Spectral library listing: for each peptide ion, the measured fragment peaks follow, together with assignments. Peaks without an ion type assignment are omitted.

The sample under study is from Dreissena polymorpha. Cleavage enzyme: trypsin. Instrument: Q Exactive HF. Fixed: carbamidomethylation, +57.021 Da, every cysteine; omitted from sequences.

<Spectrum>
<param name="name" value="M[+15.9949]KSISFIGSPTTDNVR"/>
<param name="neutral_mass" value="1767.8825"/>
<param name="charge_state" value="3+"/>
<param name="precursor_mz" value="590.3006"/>
<mz_array>171.113 173.128 175.119 181.097 199.108 201.123 212.139 276.135 388.231 401.706 464.727 503.260 604.305 646.352 692.351 705.353 710.354 784.403 802.406 889.437 928.442 946.456</mz_array>
<intensity_array>20 7 25 7 9 7 7 13 33 34 11 16 48 7 12 52 45 14 100 11 26 60</intensity_array>
<annotation>"int IG" "int SI-CO" "y(1)" "int PT-H2O" "int PT" "int SI" "b(2)-CH4SO" "b(2)" "y(3)" "y(7)++" "y(9)-H2O++" "y(4)" "y(5)" "b(6)-CH4SO" "b(6)-H2O" "y(6)" "b(6)" "y(7)-H2O" "y(7)" "y(8)" "y(9)-H2O" "y(9)"</annotation>
</Spectrum>
Match confidence: 0.99

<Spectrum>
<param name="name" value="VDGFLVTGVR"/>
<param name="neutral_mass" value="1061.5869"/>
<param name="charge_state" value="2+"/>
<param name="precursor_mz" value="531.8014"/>
<mz_array>86.097 120.081 158.092 175.119 187.108 215.102 233.164 261.159 272.124 314.183 320.124 331.208 432.256 433.206 644.408 791.474 848.498 963.525</mz_array>
<intensity_array>86 100 8 64 32 50 24 8 55 8 33 15 70 19 95 18 87 42</intensity_array>
<annotation>"immonium L/I" "immonium F" "y(1)-NH3" "y(1)" "a(2)" "b(2)" "int FL-CO" "int FL" "b(3)" "y(3)-NH3" "int DGF" "y(3)" "y(4)" "int DGFL" "y(6)" "y(7)" "y(8)" "y(9)"</annotation>
</Spectrum>
Match confidence: 0.99

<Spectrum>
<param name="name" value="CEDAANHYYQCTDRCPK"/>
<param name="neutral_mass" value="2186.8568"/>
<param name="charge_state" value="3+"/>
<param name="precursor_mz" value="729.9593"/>
<mz_array>244.166 262.084 290.079 404.193 405.107 560.294 764.333 856.880 936.401 1227.523 1390.588</mz_array>
<intensity_array>31 100 30 20 65 33 24 23 37 68 32</intensity_array>
<annotation>"y(2)" "a(2)" "b(2)" "y(3)" "b(3)" "y(4)" "y(11)++" "y(13)++" "y(7)" "y(9)" "y(10)"</annotation>
</Spectrum>
Match confidence: 0.99

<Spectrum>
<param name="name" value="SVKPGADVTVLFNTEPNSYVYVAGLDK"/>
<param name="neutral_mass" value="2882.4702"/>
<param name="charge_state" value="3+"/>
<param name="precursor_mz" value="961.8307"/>
<mz_array>198.086 212.103 216.097 262.143 299.135 341.144 419.227 432.244 440.214 462.197 503.281 561.265 602.353 655.342 663.342 724.328 765.415 837.448 855.452 864.482 954.526 1027.546 1067.610 1114.575 1214.684 1228.621 1325.672 1454.708 1558.794</mz_array>
<intensity_array>9 18 11 12 17 17 9 23 14 11 39 10 21 8 10 13 46 16 13 27 22 15 22 21 8 14 100 9 7</intensity_array>
<annotation>"int NT-H2O" "int PN" "int NT" "y(2)" "int PNS" "int EPN" "b(9)-H2O++" "y(4)" "int PGADV" "int PNSY" "y(5)" "int PNSYV" "y(6)" "b(7)" "y(12)++" "int PNSYVY" "y(7)" "b(9)-H2O" "b(9)" "y(8)" "b(10)" "y(9)" "b(11)" "y(10)" "b(12)" "y(11)" "y(12)" "y(13)" "b(15)"</annotation>
</Spectrum>
Match confidence: 0.99